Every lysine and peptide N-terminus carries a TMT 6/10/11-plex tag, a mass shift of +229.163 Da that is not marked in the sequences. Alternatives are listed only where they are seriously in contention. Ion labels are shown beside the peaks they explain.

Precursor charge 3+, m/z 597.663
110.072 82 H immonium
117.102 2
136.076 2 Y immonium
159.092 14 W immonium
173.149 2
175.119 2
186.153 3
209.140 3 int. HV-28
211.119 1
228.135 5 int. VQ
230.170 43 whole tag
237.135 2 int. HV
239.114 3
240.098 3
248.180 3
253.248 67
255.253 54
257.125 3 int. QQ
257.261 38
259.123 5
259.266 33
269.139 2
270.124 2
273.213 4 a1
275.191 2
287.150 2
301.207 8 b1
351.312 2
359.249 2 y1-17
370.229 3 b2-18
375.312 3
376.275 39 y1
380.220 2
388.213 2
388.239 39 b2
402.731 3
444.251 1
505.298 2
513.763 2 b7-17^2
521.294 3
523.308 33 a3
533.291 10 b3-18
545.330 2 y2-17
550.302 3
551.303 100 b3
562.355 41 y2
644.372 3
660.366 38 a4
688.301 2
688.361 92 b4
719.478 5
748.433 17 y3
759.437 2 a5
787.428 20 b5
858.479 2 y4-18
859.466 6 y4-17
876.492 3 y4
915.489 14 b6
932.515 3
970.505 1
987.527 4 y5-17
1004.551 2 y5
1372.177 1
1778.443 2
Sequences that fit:
1. ASYHVQQWWK, 99%
Theoretical neutral mass: 1789.9670 Da | Matched intensity: 71% | Cleavages seen: 9 of 9 | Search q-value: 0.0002 | Measured neutral mass: 1789.967 Da | Order not fixed by the main ion series: none

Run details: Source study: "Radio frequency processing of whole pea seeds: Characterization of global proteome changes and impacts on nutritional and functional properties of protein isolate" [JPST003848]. Sample from Lathyrus oleraceus subsp. oleraceus. Experimental condition: material: seed protein isolate. Cleaved with trypsin. Which instrument? Q Exactive.